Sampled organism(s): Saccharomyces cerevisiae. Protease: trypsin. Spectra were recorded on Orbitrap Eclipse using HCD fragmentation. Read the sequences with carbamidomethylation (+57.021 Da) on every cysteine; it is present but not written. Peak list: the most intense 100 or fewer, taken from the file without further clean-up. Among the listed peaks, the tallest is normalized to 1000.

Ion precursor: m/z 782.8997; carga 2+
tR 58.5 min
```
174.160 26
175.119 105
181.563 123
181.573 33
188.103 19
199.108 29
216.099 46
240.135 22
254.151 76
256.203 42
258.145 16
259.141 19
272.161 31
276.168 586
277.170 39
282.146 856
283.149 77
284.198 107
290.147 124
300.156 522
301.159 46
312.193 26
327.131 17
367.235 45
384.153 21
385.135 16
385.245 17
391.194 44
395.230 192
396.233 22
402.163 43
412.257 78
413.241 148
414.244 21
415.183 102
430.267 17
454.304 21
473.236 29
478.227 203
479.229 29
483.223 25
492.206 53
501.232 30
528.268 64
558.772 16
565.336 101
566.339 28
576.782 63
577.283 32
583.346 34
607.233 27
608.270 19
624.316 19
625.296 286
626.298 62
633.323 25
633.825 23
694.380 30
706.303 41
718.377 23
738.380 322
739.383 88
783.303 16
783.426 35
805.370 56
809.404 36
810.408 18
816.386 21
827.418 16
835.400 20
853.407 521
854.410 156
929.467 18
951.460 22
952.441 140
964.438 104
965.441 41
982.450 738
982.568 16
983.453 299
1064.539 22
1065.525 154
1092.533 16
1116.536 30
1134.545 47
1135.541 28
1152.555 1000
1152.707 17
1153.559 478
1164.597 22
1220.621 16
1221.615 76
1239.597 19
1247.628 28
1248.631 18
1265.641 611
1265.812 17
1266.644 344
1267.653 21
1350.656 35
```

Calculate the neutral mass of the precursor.
1563.785 Da [(m/z − 1.00728) × 2].

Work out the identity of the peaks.
175.119: y1, 256.203: internal-K[Acetyl]I-CO, 259.141: y2-NH3, 272.161: a2, 276.168: y2, 277.170: y2 13C, 282.146: b2-H2O, 283.149: b2-H2O 13C, 284.198: internal-K[Acetyl]I, 300.156: b2, 301.159: b2 13C, 385.245: a3, 391.194: y3, 395.230: b3-H2O, 396.233: b3-H2O 13C, 413.241: b3, 414.244: b3 13C, 415.183: internal-K[Acetyl]ED, 454.304: internal-K[Acetyl]IK[Acetyl], 478.227: y4, 479.229: y4 13C, 528.268: internal-IK[Acetyl]ED, 565.336: b4-H2O, 566.339: b4-H2O 13C, 576.782: y9++, 577.283: y9++ 13C, 583.346: b4, 608.270: y5-NH3, 624.316: y10-H2O++, 625.296: y5, 626.298: y5 13C, 633.323: y10++, 633.825: y10++ 13C, 694.380: b5-H2O, 718.377: y11++, 738.380: y6, 739.383: y6 13C, 809.404: b6-H2O, 810.408: b6-H2O 13C, 827.418: b6, 835.400: y7-H2O, 853.407: y7, 854.410: y7 13C, 964.438: y8-H2O, 965.441: y8-H2O 13C, 982.450: y8, 983.453: y8 13C, 1134.545: y9-H2O, 1135.541: y9-H2O 13C, 1152.555: y9, 1153.559: y9 13C, 1247.628: y10-H2O, 1248.631: y10-H2O 13C, 1265.641: y10, 1266.644: y10 13C, 1267.653: y10 13C2

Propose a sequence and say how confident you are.
EK[Acetyl]IK[Acetyl]EDLFSDTR
Reliability: 0.90